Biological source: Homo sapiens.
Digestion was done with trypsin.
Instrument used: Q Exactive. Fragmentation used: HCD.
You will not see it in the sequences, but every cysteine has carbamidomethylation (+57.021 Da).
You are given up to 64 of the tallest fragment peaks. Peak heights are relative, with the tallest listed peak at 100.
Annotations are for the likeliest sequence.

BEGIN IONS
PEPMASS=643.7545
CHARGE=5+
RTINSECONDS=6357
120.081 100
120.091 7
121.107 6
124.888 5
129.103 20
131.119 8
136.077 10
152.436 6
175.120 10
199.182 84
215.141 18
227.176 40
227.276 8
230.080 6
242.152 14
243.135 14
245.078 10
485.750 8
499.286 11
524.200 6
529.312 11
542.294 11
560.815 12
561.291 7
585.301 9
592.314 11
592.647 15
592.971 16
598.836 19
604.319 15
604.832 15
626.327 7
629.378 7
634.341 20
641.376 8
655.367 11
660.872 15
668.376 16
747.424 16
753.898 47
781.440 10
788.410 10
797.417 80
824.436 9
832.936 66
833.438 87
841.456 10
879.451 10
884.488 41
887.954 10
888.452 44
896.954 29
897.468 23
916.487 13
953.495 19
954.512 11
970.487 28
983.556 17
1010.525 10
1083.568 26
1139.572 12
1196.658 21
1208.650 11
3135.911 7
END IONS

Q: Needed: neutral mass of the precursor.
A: 3213.736 Da [(m/z − 1.00728) × 5].

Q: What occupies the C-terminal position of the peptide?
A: Arginine, written R.

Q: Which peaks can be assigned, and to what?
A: {"y1": 175.120, "a2": 199.182, "int LE-28": 215.141, "b2": 227.176, "int LQ": 242.152, "int LE": 243.135, "int ED": 245.078, "y9^2": 560.815, "b10^2": 598.836, "y10^2": 604.319, "y5": 634.341, "b11^2": 655.367, "y11^2": 660.872, "y6": 747.424, "y13^2": 753.898, "y14-18^2": 788.410, "y14^2": 797.417, "y15-17^2": 824.436, "y15^2": 832.936, "y15^2 iso1": 833.438, "y7": 884.488, "y16-18^2": 887.954, "y16-17^2": 888.452, "y16^2": 896.954, "y17^2": 953.495, "y8": 983.556, "b10": 1196.658}

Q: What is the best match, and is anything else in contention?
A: LLLEDQVKQEILQASGELSHVHIQSMLR 99%

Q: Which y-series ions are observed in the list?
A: y1, y5, y6, y7, y8, y9, y10, y11, y13, y14, y15, y16 and y17.

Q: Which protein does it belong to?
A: Acetyl-CoA carboxylase 2 (ACACB, O00763), residues 2333 to 2360.

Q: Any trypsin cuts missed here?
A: Yes, 1: after K8.

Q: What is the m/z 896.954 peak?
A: m/z 896.954 = y16^2; the last 16 residues (QASGELSHVHIQSMLR), charge 2+.